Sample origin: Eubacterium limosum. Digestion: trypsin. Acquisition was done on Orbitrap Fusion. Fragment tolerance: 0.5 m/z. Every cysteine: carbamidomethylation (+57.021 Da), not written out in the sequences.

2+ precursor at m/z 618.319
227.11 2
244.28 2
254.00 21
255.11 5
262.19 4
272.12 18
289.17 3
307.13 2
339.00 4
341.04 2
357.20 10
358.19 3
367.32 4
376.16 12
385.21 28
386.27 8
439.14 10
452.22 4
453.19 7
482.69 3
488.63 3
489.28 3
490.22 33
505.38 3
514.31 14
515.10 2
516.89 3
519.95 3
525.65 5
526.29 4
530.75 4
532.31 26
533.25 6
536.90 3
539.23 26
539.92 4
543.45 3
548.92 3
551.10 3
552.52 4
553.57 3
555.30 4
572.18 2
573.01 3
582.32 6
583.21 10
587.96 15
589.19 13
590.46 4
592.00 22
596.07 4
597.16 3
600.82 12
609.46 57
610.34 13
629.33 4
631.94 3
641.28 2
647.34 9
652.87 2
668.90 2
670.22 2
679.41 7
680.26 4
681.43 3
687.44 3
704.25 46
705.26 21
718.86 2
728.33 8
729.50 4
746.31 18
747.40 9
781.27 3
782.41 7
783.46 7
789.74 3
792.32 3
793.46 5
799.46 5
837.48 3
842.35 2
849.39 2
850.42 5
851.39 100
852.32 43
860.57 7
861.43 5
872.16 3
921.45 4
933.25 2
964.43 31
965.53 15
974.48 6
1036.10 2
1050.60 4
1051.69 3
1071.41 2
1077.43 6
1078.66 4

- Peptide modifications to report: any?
  Negative.

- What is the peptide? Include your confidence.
  GTILFDVNNDK (confidence 99%)

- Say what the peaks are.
  254.00 b3-H2O; 262.19 y2; 272.12 b3; 357.20 a4; 376.16 y3; 385.21 b4; 386.27 b4 M+1; 490.22 y4; 514.31 b5-H2O; 532.31 b5; 533.25 b5 M+1; 539.23 y9²⁺; 609.46 precursor-H2O²⁺; 629.33 b6-H2O; 647.34 b6; 704.25 y6; 705.26 y6 M+1; 728.33 b7-H2O; 729.50 b7-H2O M+1; 746.31 b7; 747.40 b7 M+1; 842.35 b8-H2O; 851.39 y7; 852.32 y7 M+1; 964.43 y8; 965.53 y8 M+1; 974.48 b9; 1071.41 b10-H2O; 1077.43 y9

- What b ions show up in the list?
  b3, b4, b5, b6, b7 and b9.

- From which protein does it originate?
  UPF0297 protein B2M23_07730 (B2M23_07730, A0A0U3E6S1), residues 10 to 20 (other genes whose proteins hold it: 1).

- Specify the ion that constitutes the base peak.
  m/z 851.39: y7, the last 7 residues (FDVNNDK), charge 1+.

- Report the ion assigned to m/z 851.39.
  The ion y7 gives the peak at m/z 851.39; it corresponds to the last 7 residues (FDVNNDK), charge 1+.